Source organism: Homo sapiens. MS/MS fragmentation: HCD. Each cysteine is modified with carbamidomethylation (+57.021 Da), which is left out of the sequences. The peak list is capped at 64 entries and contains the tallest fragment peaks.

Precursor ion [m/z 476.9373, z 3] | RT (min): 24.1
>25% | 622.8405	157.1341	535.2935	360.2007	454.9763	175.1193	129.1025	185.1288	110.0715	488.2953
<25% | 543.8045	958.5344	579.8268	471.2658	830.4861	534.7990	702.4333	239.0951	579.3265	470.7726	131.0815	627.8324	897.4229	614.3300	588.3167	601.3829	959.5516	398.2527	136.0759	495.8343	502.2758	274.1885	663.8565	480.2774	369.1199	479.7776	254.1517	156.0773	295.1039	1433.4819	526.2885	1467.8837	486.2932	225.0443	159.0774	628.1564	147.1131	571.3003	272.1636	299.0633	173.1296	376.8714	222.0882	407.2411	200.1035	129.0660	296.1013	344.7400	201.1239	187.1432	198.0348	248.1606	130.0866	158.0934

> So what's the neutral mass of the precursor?
That works out to 1427.790 Da: (m/z − 1.00728) × 3.

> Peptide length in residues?
13 residues in total.

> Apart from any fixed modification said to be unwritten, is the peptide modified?
Affirmative: deamidation on Q11.

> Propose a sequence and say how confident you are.
ALSAQQQTLKQ(deam)IV (90%)

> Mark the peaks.
mz,ion
157.1341,a2
185.1288,b2
254.1517,b3-H2O
272.1636,b3
407.2411,y7-NH3++
470.7726,y8-H2O++
471.2658,p-NH3+++
479.7776,y8++
480.2774,y8++ M+1
488.2953,y4
526.2885,b10-H2O++
534.7990,y9-H2O++
535.2935,b10++
543.8045,y9++
579.3265,y10++
601.3829,y5
614.3300,y11-NH3++
622.8405,y11++
702.4333,y6
830.4861,y7
958.5344,y8

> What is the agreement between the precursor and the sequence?
m/z (calc) = 476.9401; error = -5.8 ppm.

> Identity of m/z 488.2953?
What appears at m/z 488.2953 is y4, namely the last 4 residues (KQIV), charge 1+.